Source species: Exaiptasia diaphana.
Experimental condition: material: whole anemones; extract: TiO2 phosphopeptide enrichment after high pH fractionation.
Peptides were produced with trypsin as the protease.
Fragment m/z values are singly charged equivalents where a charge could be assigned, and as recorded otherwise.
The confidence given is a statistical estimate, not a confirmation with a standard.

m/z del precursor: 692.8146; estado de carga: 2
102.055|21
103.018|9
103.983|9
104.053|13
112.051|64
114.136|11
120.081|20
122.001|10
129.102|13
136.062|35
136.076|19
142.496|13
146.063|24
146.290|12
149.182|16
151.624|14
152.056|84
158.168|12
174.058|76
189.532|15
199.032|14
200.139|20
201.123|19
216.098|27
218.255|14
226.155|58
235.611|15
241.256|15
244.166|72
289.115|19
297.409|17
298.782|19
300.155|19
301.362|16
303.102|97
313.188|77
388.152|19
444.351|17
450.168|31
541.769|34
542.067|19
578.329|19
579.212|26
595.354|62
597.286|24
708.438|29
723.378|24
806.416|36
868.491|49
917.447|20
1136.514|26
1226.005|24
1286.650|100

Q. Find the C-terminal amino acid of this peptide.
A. K = lysine.

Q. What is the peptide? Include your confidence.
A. (ac)-MEFELGPKS(ph)PK 99%

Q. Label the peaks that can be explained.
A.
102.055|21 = immonium E
103.018|9 = unassigned
103.983|9 = unassigned
104.053|13 = immonium M
112.051|64 = unassigned
114.136|11 = unassigned
120.081|20 = immonium F
122.001|10 = unassigned
129.102|13 = y(1)-H2O
136.062|35 = unassigned
136.076|19 = unassigned
142.496|13 = unassigned
146.063|24 = a(1)
146.290|12 = unassigned
149.182|16 = unassigned
151.624|14 = unassigned
152.056|84 = unassigned
158.168|12 = unassigned
174.058|76 = b(1)
189.532|15 = unassigned
199.032|14 = unassigned
200.139|20 = unassigned
201.123|19 = unassigned
216.098|27 = unassigned
218.255|14 = unassigned
226.155|58 = y(2)-H2O
235.611|15 = unassigned
241.256|15 = unassigned
244.166|72 = y(2)
289.115|19 = unassigned
297.409|17 = unassigned
298.782|19 = unassigned
300.155|19 = internal ELG
301.362|16 = unassigned
303.102|97 = b(2)
313.188|77 = y(3)-H3PO4
388.152|19 = unassigned
444.351|17 = unassigned
450.168|31 = b(3)
541.769|34 = y(9)^2
542.067|19 = unassigned
578.329|19 = unassigned
579.212|26 = b(4)
595.354|62 = y(6)-H3PO4
597.286|24 = y(10)-H2O^2
708.438|29 = y(7)-H3PO4
723.378|24 = unassigned
806.416|36 = y(7)
868.491|49 = unassigned
917.447|20 = y(8)-H2O
1136.514|26 = unassigned
1226.005|24 = unassigned
1286.650|100 = unassigned

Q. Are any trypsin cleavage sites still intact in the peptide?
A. The enzyme failed to cut after K8, giving a count of 1.

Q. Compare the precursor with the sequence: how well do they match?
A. Theoretical m/z 692.8146; mass error +0.1 ppm.

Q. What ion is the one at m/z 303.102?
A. m/z 303.102 is identified as b(2), representing the first 2 residues (ME), charge 1+.

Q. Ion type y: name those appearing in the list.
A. y2, y7 and y9.